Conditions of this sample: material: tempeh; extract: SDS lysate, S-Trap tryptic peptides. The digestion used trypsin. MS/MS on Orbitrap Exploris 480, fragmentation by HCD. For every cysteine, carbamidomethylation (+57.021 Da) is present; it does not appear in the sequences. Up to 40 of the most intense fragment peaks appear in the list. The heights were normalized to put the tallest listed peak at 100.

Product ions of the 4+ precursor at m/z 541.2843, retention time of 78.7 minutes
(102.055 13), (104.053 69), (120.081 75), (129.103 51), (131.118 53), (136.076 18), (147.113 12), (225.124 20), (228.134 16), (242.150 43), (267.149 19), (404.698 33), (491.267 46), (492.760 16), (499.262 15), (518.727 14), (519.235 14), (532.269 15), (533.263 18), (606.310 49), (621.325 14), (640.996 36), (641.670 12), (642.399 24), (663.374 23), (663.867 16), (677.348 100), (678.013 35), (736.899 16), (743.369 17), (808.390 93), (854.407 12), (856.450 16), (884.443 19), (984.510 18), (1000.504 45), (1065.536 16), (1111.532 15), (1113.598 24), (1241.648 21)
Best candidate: LQSDALREAISGIMADSKEK
Confidence in the match: fairly high
Modifications: none; Theoretical neutral mass: 2161.1049 Da; Mass error: +1.5 ppm; Matched intensity: 53%; Cleavages seen: 8 of 19
Ions assigned: y6 at 677.348, y7 at 808.390, M immonium at 104.053, y1-18 at 129.103, y5 at 606.310, b2 at 242.150, y18^3+ at 640.996, y7^2+ at 404.698, b12 at 1241.648, b2-17 at 225.124, y10^2+ at 533.263, b9 at 984.510, y10 at 1065.536, b9^2+ at 492.760, b12^2+ at 621.325, E immonium at 102.055, y1 at 147.113